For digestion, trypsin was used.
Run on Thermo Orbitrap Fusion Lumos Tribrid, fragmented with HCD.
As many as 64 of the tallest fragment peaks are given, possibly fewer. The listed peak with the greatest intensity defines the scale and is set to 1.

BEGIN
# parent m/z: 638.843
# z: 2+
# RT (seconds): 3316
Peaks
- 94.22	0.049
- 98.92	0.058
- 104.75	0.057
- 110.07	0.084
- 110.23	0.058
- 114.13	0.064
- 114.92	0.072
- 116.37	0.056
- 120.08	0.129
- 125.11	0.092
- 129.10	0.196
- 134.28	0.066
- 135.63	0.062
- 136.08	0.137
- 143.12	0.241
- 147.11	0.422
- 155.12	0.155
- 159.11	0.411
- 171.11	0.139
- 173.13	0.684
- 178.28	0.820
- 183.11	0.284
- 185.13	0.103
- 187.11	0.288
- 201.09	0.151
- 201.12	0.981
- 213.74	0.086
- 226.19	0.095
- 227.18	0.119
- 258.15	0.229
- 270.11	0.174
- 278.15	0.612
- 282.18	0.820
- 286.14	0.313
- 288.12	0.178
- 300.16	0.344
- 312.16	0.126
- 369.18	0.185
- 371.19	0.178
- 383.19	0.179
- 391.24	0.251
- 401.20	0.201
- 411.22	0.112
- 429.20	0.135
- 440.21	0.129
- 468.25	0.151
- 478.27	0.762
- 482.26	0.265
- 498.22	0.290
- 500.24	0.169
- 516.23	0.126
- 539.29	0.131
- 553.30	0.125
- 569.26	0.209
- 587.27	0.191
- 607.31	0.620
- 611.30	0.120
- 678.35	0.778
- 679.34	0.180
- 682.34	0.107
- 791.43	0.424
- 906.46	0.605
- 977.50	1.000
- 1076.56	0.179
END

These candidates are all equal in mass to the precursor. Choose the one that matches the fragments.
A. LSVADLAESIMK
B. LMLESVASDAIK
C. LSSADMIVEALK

Answer: A
Matched b and y ions by option: 11 for A, 1 for B and 3 for C.

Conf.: 99%
Interpreted peaks: 129.10 is y1-H2O, 143.12 is VA-CO internal, 147.11 is y1, 159.11 is SV-CO internal, 171.11 is VA internal, 173.13 is a2, 183.11 is b2-H2O, 185.13 is LA internal, 187.11 is SV internal, 201.09 is AE internal, 201.12 is b2, 258.15 is SVA internal, 270.11 is AES-H2O internal, 278.15 is y2, 282.18 is b3-H2O, 286.14 is VAD internal, 288.12 is AES internal, 300.16 is ADL internal, 371.19 is ADLA internal, 391.24 is y3, 401.20 is LAES internal, 429.20 is DLAE internal, 468.25 is b5-H2O, 478.27 is y4, 607.31 is y5, 678.35 is y6, 791.43 is y7, 906.46 is y8, 977.50 is y9, 1076.56 is y10